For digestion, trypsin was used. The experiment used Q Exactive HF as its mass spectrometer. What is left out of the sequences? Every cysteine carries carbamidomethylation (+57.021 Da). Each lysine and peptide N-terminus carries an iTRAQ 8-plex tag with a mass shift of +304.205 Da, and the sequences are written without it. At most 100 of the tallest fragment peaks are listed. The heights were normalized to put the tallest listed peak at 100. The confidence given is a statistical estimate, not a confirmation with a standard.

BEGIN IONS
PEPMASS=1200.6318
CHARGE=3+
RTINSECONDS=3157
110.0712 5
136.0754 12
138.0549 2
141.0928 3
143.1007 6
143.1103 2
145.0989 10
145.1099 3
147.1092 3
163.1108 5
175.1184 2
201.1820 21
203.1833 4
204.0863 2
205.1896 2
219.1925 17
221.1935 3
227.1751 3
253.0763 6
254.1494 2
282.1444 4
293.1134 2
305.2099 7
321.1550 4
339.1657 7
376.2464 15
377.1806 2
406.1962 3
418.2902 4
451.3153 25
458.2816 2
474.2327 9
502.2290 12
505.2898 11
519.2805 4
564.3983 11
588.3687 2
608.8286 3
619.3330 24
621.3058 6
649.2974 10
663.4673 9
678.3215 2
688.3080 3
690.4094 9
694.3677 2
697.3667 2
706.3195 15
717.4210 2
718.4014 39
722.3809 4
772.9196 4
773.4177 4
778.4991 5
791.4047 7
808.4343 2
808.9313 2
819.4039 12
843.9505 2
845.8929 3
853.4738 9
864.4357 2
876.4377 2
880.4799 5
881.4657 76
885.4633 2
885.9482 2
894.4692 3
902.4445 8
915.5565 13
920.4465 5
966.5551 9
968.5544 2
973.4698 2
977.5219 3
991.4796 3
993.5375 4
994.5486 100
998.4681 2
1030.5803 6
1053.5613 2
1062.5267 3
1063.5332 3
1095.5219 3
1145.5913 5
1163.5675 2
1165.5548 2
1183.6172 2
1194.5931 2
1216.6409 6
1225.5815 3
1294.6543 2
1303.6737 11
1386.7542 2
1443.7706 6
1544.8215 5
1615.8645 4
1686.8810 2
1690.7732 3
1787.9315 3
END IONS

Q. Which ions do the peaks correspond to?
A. {"y1 +K": 451.3153, "y2 +L": 564.3983, "y3 +V": 663.4673, "y4 +D": 778.4991, "y5 +H": 915.5565, "y5 2+": 458.2816, "y6 +D": 1030.5803, "y7 +D": 1145.5913, "y8 +A": 1216.6409, "y8 2+": 608.8286, "y10 +GL": 1386.7542, "y11 +G": 1443.7706, "y11 2+": 722.3809, "y12 +T": 1544.8215, "y12 2+": 772.9196, "y13 +A": 1615.8645, "y13 2+": 808.4343, "y14 +A": 1686.8810, "y14 2+": 843.9505, "y15 +T": 1787.9315, "y15 2+": 894.4692, "y23 2+": 1303.6737, "b1 +A": 376.2464, "b2 +E": 505.2898, "b3 +N": 619.3330, "b4 +V": 718.4014, "b5 +Y": 881.4657, "b6 +I": 994.5486, "y15-H2O 2+": 885.4633, "y15-NH3 2+": 885.9482, "y23-H2O 2+": 1294.6543, "b5-NH3": 864.4357, "b6-NH3": 977.5219, "a4": 690.4094, "a5": 853.4738, "a6": 966.5551, "int(PPS)": 282.1444, "int(PPSG)": 339.1657, "int(NVY)": 377.1806, "int(PPSGY)": 502.2290, "int(PPSGYF)": 649.2974, "imm(H)": 110.0712, "imm(Y)": 136.0754, "tag ion": 305.2099, "y12 2+ iso1": 773.4177, "y13 2+ iso1": 808.9313}

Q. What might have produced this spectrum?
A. AENVYIPPSGYFGITAATGGLADDHDVLK - 0.99

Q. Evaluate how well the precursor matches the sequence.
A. -0.9 ppm, based on a calculated m/z of 1200.6329.